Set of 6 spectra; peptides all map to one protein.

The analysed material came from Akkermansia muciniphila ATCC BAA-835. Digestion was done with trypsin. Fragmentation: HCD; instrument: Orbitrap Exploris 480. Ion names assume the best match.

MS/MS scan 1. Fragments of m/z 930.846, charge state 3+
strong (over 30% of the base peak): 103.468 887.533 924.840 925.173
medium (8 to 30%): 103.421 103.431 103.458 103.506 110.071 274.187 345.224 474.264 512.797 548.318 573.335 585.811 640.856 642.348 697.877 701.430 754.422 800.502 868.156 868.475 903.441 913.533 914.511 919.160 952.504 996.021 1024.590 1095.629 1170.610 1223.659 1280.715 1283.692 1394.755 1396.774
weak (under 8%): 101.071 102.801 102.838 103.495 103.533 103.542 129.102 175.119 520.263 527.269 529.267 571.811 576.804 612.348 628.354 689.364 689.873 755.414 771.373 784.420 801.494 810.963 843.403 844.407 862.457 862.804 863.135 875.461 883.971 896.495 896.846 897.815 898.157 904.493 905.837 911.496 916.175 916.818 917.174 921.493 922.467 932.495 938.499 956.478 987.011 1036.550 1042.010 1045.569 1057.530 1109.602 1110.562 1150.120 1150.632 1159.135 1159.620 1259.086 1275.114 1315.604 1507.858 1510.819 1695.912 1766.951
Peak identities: 345.224 = y3; 474.264 = y4; 573.335 = y5; 701.430 = y6; 800.502 = y7; 887.533 = y8; 1024.590 = y9; 512.797 = y9++; 1095.629 = y10; 548.318 = y10++; 612.348 = y11++; 1280.715 = y12; 640.856 = y12++; 1394.755 = y13; 697.877 = y13++; 1507.858 = y14; 754.422 = y14++; 810.963 = y15++; 843.403 = b9; 956.478 = b10; 1057.530 = b11; 529.267 = b11++; 1170.610 = b12; 585.811 = b12++; 1283.692 = b13; 642.348 = b13++; 1396.774 = b14; 1510.819 = b15; 784.420 = b16++; 1695.912 = b17; 1766.951 = b18; 883.971 = b18++; 952.504 = b19++; 996.021 = b20++; 1045.569 = b21++; 1109.602 = b22++; 1159.135 = b23++; 1223.659 = b24++; 689.364 = y13-NH3++; 520.263 = b11-H2O++; 576.804 = b12-H2O++; 875.461 = b18-NH3++; 987.011 = b20-H2O++; 1036.550 = b21-H2O++; 1150.120 = b23-H2O++; 1150.632 = b23-NH3++; 924.840 = precursor-H2O+++; 925.173 = precursor-NH3+++; 101.071 = immonium Q; 110.071 = immonium H
Leading candidate: VSGPSGSRDLTIIINGQAHSVKVERIG
Probability correct: 0.99

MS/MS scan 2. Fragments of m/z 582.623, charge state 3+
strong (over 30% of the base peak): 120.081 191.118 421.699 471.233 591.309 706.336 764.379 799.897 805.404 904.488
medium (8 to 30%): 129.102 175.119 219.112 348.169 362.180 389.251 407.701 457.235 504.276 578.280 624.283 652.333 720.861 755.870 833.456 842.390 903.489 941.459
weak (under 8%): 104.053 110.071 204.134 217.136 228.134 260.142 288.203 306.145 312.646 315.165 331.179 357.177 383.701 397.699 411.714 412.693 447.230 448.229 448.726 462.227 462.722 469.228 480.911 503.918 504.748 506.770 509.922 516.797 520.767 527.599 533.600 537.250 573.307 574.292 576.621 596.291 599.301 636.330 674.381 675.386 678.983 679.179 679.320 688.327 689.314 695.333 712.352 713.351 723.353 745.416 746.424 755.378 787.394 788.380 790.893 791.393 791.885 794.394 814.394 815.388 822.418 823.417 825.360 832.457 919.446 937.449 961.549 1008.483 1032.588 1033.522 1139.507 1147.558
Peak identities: 175.119 = y1; 288.203 = y2; 389.251 = y3; 504.276 = y4; 591.309 = y5; 706.336 = y6; 805.404 = y7; 1033.522 = y9; 1147.558 = y10; 652.333 = y11++; 720.861 = y12++; 480.911 = y12+++; 764.379 = y13++; 509.922 = y13+++; 799.897 = y14++; 533.600 = y14+++; 219.112 = b2; 306.145 = b3; 599.301 = b5; 713.351 = b6; 357.177 = b6++; 842.390 = b7; 421.699 = b7++; 941.459 = b8; 471.233 = b8++; 520.767 = b9++; 578.280 = b10++; 688.327 = y6-H2O; 689.314 = y6-NH3; 787.394 = y7-H2O; 788.380 = y7-NH3; 712.352 = y12-NH3++; 755.378 = y13-H2O++; 755.870 = y13-NH3++; 790.893 = y14-H2O++; 695.333 = b6-H2O; 348.169 = b6-H2O++; 825.360 = b7-NH3; 412.693 = b7-H2O++; 462.227 = b8-H2O++; 462.722 = b8-NH3++; 191.118 = a2; 814.394 = a7; 576.621 = precursor-H2O+++; 537.250 = int(HRNE); 110.071 = immonium H; 120.081 = immonium F; 791.393 = y14-H2O++ iso1
Leading candidate: FASHRNEVVDSDTLR
Probability correct: 0.99
Probable second peptide in the scan: MKASAASVIER (2+, m/z 581.82): 260.142 = b2; 331.179 = b3; 674.381 = y6; 745.416 = y7; 832.457 = y8; 903.489 = y9

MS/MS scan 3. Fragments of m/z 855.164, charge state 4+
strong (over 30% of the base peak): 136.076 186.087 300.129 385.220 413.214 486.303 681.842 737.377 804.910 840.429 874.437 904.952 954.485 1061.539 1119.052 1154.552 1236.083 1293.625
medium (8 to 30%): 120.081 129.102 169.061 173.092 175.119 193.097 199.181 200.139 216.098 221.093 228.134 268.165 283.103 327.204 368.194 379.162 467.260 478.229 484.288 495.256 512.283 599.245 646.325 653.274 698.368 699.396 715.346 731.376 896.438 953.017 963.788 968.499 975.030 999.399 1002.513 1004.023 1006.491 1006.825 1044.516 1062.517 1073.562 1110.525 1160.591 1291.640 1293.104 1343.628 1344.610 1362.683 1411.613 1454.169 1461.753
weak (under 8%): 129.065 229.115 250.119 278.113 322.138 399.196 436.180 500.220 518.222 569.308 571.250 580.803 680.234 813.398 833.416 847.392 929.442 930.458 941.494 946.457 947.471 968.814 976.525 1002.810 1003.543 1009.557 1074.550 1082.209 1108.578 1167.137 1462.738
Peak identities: 175.119 = y1; 737.377 = y6; 874.437 = y7; 1073.562 = y9; 1160.591 = y10; 580.803 = y10++; 1291.640 = y11; 646.325 = y11++; 1362.683 = y12; 681.842 = y12++; 1461.753 = y13; 731.376 = y13++; 804.910 = y14++; 840.429 = y15++; 904.952 = y16++; 954.485 = y17++; 1004.023 = y18++; 1061.539 = y19++; 1119.052 = y20++; 1154.552 = y21++; 1236.083 = y22++; 1293.104 = y23++; 1343.628 = y24++; 186.087 = b2; 300.129 = b3; 413.214 = b4; 512.283 = b5; 569.308 = b6; 833.416 = b8; 947.471 = b9; 1110.525 = b10; 1411.613 = b13; 896.438 = y16-NH3++; 169.061 = b2-NH3; 283.103 = b3-NH3; 495.256 = b5-NH3; 715.346 = b7-NH3; 929.442 = b9-H2O; 385.220 = a4; 484.288 = a5; 193.097 = int(GY-CO); 200.139 = int(AK); 216.098 = int(TN); 221.093 = int(GY); 228.134 = int(NI); 250.119 = int(NY-CO); 278.113 = int(NY); 322.138 = int(GYT); 327.204 = int(NIV); 379.162 = int(YTN); 436.180 = int(GYTN); 120.081 = immonium F; 136.076 = immonium Y
Leading candidate: GQNIVGYTNYADDVVEAFVAMSAKHGMNIFR
Probability correct: 0.99

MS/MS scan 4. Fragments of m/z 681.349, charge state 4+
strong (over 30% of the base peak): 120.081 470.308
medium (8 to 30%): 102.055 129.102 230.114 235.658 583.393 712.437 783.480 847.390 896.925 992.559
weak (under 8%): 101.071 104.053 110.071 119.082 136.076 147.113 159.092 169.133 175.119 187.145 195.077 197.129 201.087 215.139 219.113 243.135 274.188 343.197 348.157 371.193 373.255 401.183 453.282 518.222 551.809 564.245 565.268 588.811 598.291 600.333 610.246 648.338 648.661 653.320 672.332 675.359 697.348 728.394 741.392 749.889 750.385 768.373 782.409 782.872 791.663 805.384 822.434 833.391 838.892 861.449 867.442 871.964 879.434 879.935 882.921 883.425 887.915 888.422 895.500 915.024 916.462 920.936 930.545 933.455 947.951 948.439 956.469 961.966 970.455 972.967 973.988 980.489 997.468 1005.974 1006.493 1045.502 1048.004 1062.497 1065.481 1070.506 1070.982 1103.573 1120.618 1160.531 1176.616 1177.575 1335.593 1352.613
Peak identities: 175.119 = y1; 274.188 = y2; 373.255 = y3; 470.308 = y4; 235.658 = y4++; 583.393 = y5; 712.437 = y6; 783.480 = y7; 930.545 = y8; 230.114 = b2; 343.197 = b3; 600.333 = b5; 728.394 = b6; 916.462 = b8; 1045.502 = b9; 1160.531 = b10; 782.872 = b13++; 847.390 = b14++; 565.268 = b14+++; 896.925 = b15++; 598.291 = b15+++; 970.455 = b16++; 1005.974 = b17++; 1070.506 = b18++; 453.282 = b4-H2O; 838.892 = b14-NH3++; 887.915 = b15-H2O++; 888.422 = b15-NH3++; 997.468 = b17-NH3++; 169.133 = int(PV-CO); 197.129 = int(PV); 201.087 = int(AE); 215.139 = int(EI-CO); 219.113 = int(FA); 243.135 = int(EI); 348.157 = int(FAE); 101.071 = immonium Q; 102.055 = immonium E; 104.053 = immonium M; 120.081 = immonium F
Leading candidate: TQLKEQGMEDKFEEVFAEIPVVR
Probability correct: 0.99

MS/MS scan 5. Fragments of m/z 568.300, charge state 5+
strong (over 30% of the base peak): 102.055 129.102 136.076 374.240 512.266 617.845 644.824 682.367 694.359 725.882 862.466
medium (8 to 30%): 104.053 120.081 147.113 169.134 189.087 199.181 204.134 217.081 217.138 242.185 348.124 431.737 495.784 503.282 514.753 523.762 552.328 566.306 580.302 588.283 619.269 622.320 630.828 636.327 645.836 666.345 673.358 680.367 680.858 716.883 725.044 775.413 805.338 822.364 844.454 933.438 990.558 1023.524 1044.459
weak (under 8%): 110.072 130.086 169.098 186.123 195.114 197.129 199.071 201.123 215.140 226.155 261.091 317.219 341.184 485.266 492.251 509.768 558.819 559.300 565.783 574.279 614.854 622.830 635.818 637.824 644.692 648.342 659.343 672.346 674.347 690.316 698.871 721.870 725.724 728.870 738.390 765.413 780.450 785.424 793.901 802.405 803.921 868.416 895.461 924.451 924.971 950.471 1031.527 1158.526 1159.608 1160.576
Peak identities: 147.113 = y1; 204.134 = y2; 317.219 = y3; 374.240 = y4; 503.282 = y5; 666.345 = y6; 765.413 = y7; 862.466 = y8; 431.737 = y8++; 990.558 = y9; 495.784 = y9++; 552.328 = y10++; 617.845 = y11++; 682.367 = y12++; 725.882 = y13++; 775.413 = y14++; 226.155 = b2; 341.184 = b3; 619.269 = b5; 690.316 = b6; 805.338 = b7; 933.438 = b8; 523.762 = b9++; 1159.608 = b10; 580.302 = b10++; 644.824 = b11++; 694.359 = b12++; 492.251 = b13+++; 802.405 = b14++; 924.451 = b16++; 659.343 = b17+++; 129.102 = y1-H2O; 130.086 = y1-NH3; 186.123 = y2-H2O; 485.266 = y5-H2O; 648.342 = y6-H2O; 844.454 = y8-H2O; 673.358 = y12-H2O++; 716.883 = y13-H2O++; 514.753 = b9-H2O++; 635.818 = b11-H2O++; 728.870 = b13-H2O++; 169.134 = int(PV-CO); 189.087 = int(SE-CO); 197.129 = int(PV); 199.071 = int(SE-H2O); 217.081 = int(SE); 242.185 = int(KL); 261.091 = int(EM); 348.124 = int(SEM); 102.055 = immonium E; 104.053 = immonium M; 136.076 = immonium Y
Leading candidate: KPDYDADKLIEVSEMLKPVYEGLGK
Probability correct: 0.99

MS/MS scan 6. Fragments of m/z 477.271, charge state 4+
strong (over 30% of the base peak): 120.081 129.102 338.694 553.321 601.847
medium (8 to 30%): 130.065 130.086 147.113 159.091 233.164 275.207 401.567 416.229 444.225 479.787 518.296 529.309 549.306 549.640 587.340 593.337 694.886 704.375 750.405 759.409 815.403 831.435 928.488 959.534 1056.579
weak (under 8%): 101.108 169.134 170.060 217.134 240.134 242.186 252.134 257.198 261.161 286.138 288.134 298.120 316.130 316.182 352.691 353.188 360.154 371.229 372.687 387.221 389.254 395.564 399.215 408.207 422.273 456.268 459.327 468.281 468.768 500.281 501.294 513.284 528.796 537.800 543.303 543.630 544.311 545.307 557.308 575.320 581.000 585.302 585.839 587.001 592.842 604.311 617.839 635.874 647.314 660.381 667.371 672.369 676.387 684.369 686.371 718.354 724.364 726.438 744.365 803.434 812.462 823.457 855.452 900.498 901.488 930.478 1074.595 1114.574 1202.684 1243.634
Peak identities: 147.113 = y1; 275.207 = y2; 459.327 = y4; 422.273 = y7++; 479.787 = y8++; 553.321 = y9++; 1202.684 = y10; 601.847 = y10++; 401.567 = y10+++; 694.886 = y11++; 759.409 = y12++; 823.457 = y13++; 549.306 = y13+++; 587.001 = y14+++; 261.161 = b2; 389.254 = b3; 518.296 = b4; 704.375 = b5; 352.691 = b5++; 724.364 = b11++; 129.102 = y1-H2O; 130.086 = y1-NH3; 257.198 = y2-H2O; 544.311 = y9-H2O++; 592.842 = y10-H2O++; 593.337 = y10-NH3++; 750.405 = y12-H2O++; 500.281 = b4-H2O; 686.371 = b5-H2O; 930.478 = b7-H2O; 233.164 = a2; 242.186 = int(LK); 288.134 = int(EW-CO); 298.120 = int(EW-H2O); 316.130 = int(EW); 360.154 = int(PFD); 371.229 = int(LKE); 444.225 = int(KEW); 557.308 = int(LKEW); 744.365 = int(PFDRLD); 101.108 = immonium K; 120.081 = immonium F; 159.091 = immonium W; 549.640 = y13+++ iso1; 587.340 = y14+++ iso1
Leading candidate: FLKEWPFDRLDALKK
Probability correct: 0.99

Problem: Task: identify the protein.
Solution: Methylmalonyl-CoA carboxytransferase (Amuc_2034, B2UP73).

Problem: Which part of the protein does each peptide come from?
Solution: FLKEWPFDRLDALKK (57-71), GQNIVGYTNYADDVVEAFVAMSAKHGMNIFR (84-114), KPDYDADKLIEVSEMLKPVYEGLGK (255-279), FASHRNEVVDSDTLR (280-294), TQLKEQGMEDKFEEVFAEIPVVR (307-329), VSGPSGSRDLTIIINGQAHSVKVERIG (481-507).

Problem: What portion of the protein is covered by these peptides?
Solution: 27% of the sequence (136 out of 507 residues).